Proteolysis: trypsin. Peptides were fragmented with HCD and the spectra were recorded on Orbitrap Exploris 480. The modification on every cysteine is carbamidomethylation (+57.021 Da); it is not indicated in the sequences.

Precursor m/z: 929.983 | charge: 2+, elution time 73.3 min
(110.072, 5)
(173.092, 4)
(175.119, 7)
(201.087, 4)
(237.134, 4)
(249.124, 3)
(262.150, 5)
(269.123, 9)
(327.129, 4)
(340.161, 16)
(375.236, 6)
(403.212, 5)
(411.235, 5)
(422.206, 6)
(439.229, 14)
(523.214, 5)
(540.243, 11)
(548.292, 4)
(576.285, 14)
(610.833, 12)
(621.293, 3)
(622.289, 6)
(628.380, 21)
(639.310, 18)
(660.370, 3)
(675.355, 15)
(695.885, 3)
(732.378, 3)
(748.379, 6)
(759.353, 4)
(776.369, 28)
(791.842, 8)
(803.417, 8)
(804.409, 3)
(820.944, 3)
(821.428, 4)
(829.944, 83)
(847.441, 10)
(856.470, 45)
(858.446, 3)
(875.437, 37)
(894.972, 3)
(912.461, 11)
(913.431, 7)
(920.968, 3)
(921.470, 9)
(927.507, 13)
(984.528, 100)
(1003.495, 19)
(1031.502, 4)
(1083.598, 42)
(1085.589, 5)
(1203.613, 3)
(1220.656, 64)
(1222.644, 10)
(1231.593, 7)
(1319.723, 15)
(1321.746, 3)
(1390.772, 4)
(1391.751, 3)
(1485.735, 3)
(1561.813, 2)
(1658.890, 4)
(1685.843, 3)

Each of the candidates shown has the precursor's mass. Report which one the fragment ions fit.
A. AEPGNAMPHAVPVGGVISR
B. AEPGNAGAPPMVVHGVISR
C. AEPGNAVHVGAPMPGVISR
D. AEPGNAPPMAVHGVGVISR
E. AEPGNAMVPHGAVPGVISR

AEPGNAVHVGAPMPGVISR (C).

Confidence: 99%
Interpreted peaks: [(984.528, "y10"), (829.944, "y17²⁺"), (1220.656, "y12"), (856.470, "y8"), (1083.598, "y11"), (875.437, "b9"), (776.369, "b8"), (628.380, "y6"), (1003.495, "b11"), (639.310, "b7"), (340.161, "int(PGNA)"), (1319.723, "y13"), (439.229, "int(PGNAV)"), (576.285, "int(PGNAVH)"), (927.507, "y9"), (610.833, "y12²⁺"), (540.243, "b6"), (847.441, "a9"), (921.470, "p-NH3²⁺"), (269.123, "int(PGN)"), (1231.593, "b13"), (175.119, "y1"), (622.289, "b7-NH3"), (748.379, "a8"), (375.236, "y3"), (262.150, "y2"), (523.214, "b6-NH3"), (110.072, "immonium H"), (237.134, "int(VH)"), (821.428, "y17-NH3²⁺"), (1390.772, "y14"), (201.087, "b2"), (173.092, "a2"), (1658.890, "y17"), (820.944, "y17-H2O²⁺"), (695.885, "y14²⁺"), (621.293, "b7-H2O"), (660.370, "y13²⁺"), (1561.813, "y16")]